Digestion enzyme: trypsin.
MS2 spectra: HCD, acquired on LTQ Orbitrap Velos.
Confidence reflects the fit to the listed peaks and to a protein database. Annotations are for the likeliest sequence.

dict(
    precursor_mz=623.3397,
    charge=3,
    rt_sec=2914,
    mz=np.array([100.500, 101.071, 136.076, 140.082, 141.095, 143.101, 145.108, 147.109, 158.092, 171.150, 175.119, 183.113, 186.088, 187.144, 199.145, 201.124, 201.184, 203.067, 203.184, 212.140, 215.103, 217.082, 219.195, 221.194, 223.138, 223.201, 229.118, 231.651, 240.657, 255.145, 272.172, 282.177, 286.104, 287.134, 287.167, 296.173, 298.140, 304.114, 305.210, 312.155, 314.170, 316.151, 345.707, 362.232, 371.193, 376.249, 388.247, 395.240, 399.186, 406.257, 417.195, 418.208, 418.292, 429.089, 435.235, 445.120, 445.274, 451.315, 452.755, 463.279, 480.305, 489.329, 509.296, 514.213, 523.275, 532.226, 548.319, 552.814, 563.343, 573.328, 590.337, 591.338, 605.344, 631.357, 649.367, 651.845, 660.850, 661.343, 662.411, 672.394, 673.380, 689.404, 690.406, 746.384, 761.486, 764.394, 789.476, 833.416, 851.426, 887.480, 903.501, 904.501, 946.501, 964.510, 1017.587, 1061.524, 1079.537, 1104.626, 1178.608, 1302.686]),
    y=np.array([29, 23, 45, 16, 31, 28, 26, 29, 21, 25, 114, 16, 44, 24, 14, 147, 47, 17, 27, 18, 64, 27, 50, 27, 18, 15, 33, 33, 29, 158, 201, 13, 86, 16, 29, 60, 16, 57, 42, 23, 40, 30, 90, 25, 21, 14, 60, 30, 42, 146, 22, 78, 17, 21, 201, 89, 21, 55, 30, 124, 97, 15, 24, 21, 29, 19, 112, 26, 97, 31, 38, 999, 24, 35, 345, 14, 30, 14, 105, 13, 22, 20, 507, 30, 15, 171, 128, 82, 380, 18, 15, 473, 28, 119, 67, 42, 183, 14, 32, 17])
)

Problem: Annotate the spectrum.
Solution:
- imm Q, 101.071
- imm Y, 136.076
- y(1)-NH3, 158.092
- int. VV-CO, 171.150
- y(1), 175.119
- int. IS-H2O, 183.113
- int. GQ, 186.088
- int. VV, 199.145
- int. IS, 201.124
- int. SD, 203.067
- int. VD, 215.103
- int. DT, 217.082
- int. DI, 229.118
- y(2)-NH3, 255.145
- y(2), 272.172
- int. SDT-H2O, 286.104
- int. DIS-H2O, 298.140
- int. SDT, 304.114
- cleaved tag, 305.210
- int. VVD, 314.170
- int. DIS, 316.151
- b(1), 406.257
- int. ISDT, 417.195
- y(3)-NH3, 418.208
- y(3), 435.235
- b(2)-H2O, 445.274
- b(2), 463.279
- y(4), 548.319
- a(3), 563.343
- b(3)-H2O, 573.328
- b(3), 591.338
- y(5)-H2O, 631.357
- y(5), 649.367
- a(4), 662.411
- b(4)-H2O, 672.394
- b(4)-NH3, 673.380
- b(4), 690.406
- y(6)-H2O, 746.384
- a(5), 761.486
- y(6), 764.394
- b(5), 789.476
- y(7)-H2O, 833.416
- y(7), 851.426
- b(6)-NH3, 887.480
- b(6), 904.501
- y(8)-H2O, 946.501
- y(8), 964.510
- b(7), 1017.587
- y(9)-H2O, 1061.524
- y(9), 1079.537
- b(8), 1104.626
- y(10), 1178.608
- b(10)-H2O, 1302.686

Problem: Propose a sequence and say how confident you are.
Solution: (+304.21)-TGQVVDISDTIYPR
Posterior probability: 99%

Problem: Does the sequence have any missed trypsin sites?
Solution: No, none.

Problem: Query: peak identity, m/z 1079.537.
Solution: The annotation at m/z 1079.537 is y(9), which stands for the last 9 residues (DISDTIYPR), charge 1+.

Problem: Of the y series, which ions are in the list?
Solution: y1, y2, y3, y4, y5, y6, y7, y8, y9 and y10.